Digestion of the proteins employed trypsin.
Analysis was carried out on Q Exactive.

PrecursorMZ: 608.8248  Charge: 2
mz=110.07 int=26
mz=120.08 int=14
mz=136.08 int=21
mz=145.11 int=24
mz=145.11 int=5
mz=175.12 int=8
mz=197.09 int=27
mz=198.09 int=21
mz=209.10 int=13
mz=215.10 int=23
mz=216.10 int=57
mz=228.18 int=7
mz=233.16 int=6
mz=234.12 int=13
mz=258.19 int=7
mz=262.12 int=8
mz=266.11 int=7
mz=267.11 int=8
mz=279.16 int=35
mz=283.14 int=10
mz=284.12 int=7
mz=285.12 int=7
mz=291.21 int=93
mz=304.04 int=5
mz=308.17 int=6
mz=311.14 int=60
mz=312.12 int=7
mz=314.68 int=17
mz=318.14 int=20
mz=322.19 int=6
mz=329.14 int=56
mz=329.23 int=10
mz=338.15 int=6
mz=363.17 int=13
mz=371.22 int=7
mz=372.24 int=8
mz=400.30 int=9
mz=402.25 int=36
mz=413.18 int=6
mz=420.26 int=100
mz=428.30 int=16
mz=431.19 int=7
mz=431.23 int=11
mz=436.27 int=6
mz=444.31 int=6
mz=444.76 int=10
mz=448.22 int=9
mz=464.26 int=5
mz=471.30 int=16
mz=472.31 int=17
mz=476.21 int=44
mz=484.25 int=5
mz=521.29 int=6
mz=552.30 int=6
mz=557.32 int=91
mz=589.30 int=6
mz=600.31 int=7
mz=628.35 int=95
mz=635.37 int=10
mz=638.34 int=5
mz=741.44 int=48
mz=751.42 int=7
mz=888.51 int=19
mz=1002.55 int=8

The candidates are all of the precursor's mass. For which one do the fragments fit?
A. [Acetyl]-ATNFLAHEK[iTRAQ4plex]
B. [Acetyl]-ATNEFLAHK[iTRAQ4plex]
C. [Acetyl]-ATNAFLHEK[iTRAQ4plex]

Final answer: A, [Acetyl]-ATNFLAHEK[iTRAQ4plex]. Matched b and y ions by option: 15 for A, 7 for B and 9 for C.

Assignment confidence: 99%
Peak annotations:
110.07	imm(H)
120.08	imm(F)
145.11	tag ion
197.09	b2-H2O
198.09	internal-TN-H2O
209.10	internal-AH
215.10	b2
216.10	internal-TN
234.12	internal-NF-CO
262.12	internal-NF
267.11	internal-HE
291.21	y1
311.14	b3-H2O
312.12	b3-NH3
314.68	y4++
322.19	internal-LAH
329.14	b3
338.15	internal-AHE
363.17	internal-TNF
371.22	y5++
402.25	y2-H2O
420.26	y2
444.76	y6++
448.22	a4
476.21	b4
552.30	y8++
557.32	y3
589.30	b5
600.31	parent-NH3++
628.35	y4
741.44	y5
888.51	y6
1002.55	y7